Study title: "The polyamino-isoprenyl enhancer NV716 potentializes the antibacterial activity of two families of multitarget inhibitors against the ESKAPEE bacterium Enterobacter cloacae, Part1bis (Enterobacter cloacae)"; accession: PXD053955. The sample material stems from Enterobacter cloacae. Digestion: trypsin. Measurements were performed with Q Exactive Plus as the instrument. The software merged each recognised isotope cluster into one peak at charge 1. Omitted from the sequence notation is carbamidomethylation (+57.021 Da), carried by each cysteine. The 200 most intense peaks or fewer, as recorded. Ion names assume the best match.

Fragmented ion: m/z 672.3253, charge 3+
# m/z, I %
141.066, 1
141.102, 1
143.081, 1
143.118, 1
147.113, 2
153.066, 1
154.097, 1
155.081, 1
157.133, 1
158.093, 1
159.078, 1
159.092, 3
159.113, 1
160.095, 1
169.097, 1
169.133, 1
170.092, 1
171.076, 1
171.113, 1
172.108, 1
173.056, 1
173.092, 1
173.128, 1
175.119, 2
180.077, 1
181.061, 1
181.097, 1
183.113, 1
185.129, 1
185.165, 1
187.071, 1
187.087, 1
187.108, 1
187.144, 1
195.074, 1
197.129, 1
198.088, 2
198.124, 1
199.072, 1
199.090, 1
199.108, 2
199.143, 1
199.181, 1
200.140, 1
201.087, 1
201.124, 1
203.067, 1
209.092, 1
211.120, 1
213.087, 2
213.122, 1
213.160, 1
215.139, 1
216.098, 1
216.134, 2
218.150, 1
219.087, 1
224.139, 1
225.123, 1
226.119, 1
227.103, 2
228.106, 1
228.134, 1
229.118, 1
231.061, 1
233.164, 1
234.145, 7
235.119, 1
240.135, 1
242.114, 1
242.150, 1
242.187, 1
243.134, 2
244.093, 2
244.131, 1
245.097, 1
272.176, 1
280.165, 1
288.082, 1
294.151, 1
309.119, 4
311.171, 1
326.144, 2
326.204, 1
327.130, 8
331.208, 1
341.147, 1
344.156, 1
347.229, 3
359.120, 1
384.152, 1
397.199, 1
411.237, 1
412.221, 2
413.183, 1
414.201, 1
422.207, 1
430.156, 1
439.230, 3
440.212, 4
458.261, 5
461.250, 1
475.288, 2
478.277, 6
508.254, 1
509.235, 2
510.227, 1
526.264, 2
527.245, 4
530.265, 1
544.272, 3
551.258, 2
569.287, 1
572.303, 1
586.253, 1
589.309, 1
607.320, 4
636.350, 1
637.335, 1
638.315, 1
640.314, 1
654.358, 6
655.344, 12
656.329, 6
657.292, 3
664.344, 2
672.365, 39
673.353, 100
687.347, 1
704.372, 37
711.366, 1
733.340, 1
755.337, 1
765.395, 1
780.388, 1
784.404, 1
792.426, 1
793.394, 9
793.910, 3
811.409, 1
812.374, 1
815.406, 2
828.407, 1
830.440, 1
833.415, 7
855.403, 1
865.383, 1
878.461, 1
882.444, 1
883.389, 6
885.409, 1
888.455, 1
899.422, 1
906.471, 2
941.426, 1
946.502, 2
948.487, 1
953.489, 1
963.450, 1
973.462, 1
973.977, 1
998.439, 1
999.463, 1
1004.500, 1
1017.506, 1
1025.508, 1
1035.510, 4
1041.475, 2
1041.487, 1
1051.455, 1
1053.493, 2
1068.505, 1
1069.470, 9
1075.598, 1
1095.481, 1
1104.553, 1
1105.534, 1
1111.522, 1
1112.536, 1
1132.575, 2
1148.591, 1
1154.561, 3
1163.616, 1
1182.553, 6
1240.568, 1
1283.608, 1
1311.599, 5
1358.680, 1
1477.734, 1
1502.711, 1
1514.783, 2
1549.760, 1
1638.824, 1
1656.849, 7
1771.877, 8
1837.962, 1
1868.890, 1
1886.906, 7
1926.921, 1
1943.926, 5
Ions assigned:
- 175.119: y1 +R
- 331.208: y3 +GV
- 478.277: y4 +F
- 607.320: y5 +E
- 704.372: y6 +P
- 833.415: y7 +E
- 946.502: y8 +L
- 1132.575: y9 +W
- 1358.680: y11 +PE
- 1514.783: y12 +R
- 1656.849: y14 +AA
- 1771.877: y15 +D
- 1886.906: y16 +D
- 1943.926: y17 +G
- 244.093: b3 +AGD
- 359.120: b4 +D
- 430.156: b5 +A
- 657.292: b7 +AR
- 883.389: b9 +PE
- 1069.470: b10 +W
- 1182.553: b11 +L
- 1311.599: b12 +E
- 158.093: y1-17
- 461.250: y4-17
- 589.309: y5-18
- 687.347: y6-17
- 815.406: y7-18
- 784.404: y13-18^2
- 1868.890: y16-18
- 865.383: b9-18
- 1051.455: b10-18
- 216.098: a3
- 1041.475: a10
- 1154.561: a11
- 1283.608: a12
- 143.081: int AA
- 159.078: int DA-28
- 173.056: int GD
- 187.071: int DA
- 199.108: int PE-28
- 203.067: int DD-28
- 209.092: int PE-18
- 215.139: int LE-28
- 225.123: int LE-18
- 227.103: int PE
- 231.061: int DD
- 243.134: int LE
- 288.082: int GDD
- 413.183: int PEW
- 526.264: int PEWL
- 530.265: int PEFGV
- 569.287: int RPEW
- 159.092: immonium W
- 160.095: immonium W iso1
- 228.106: int PE iso1
- 245.097: b3 iso1
Rank 1: AGDDAARPEWLEPEFGVR
Match confidence: 99%
PTMs: none | Elemental formula: C89H131N25O29 | Calculated monoisotopic mass: 2013.9545 Da | Precursor mass error: -0.2 ppm | Explained intensity: 34% | Taxon: Enterobacter cloacae | Precursor neutral mass: 2013.954 Da | Stretches of unproven order: P8-E9, G16-V17